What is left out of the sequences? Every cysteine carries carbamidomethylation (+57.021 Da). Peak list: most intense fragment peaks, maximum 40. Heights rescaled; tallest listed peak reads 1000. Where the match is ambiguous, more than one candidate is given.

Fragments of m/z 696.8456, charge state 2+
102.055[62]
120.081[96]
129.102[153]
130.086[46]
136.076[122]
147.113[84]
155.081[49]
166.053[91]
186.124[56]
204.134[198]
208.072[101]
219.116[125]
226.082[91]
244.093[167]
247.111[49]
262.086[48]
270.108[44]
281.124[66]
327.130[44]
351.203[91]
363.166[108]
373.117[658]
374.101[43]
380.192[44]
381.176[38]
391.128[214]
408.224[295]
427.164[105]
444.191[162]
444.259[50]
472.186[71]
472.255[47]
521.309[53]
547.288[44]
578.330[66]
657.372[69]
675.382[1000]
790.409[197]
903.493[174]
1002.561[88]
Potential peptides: {"ENM[Oxidation]VIDPGIGFGK": "secure"}
Modifications: oxidation on M3
Calculated mass: 1391.6755 Da
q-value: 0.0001
Organism: Acetivibrio thermocellus
Fragment annotation:
102.055[62] (a1)
120.081[96] (Imm-F)
129.102[153] (y1-H2O)
130.086[46] (y1-NH3)
136.076[122] (unassigned)
147.113[84] (y1)
155.081[49] (int PG)
166.053[91] (unassigned)
186.124[56] (y2-H2O)
204.134[198] (y2)
208.072[101] (unassigned)
219.116[125] (int M[Oxidation]V-CO)
226.082[91] (b2-H2O)
244.093[167] (b2)
247.111[49] (int M[Oxidation]V)
262.086[48] (int NM[Oxidation])
270.108[44] (int DPG)
281.124[66] (unassigned)
327.130[44] (b3-CH4SO)
351.203[91] (y3)
363.166[108] (unassigned)
373.117[658] (b3-H2O)
374.101[43] (b3-NH3)
380.192[44] (unassigned)
381.176[38] (unassigned)
391.128[214] (b3)
408.224[295] (y4)
427.164[105] (unassigned)
444.191[162] (unassigned)
444.259[50] (unassigned)
472.186[71] (b4-H2O)
472.255[47] (int PGIGF)
521.309[53] (y5)
547.288[44] (unassigned)
578.330[66] (y6)
657.372[69] (unassigned)
675.382[1000] (y7)
790.409[197] (y8)
903.493[174] (y9)
1002.561[88] (y10)

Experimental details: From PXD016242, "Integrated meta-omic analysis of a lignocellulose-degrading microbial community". Conditions of this sample: organism: SEM1b microbial consortium (Ruminiclostridium thermocellum, Coprothermobacter proteolyticus, Methanothermobacter thermautotrophicus and others); material: cells from culture; medium: spruce cellulose medium; time: 23 h. Digestion protease: trypsin. The fragmentation method was HCD, and the measurements were made on Q Exactive.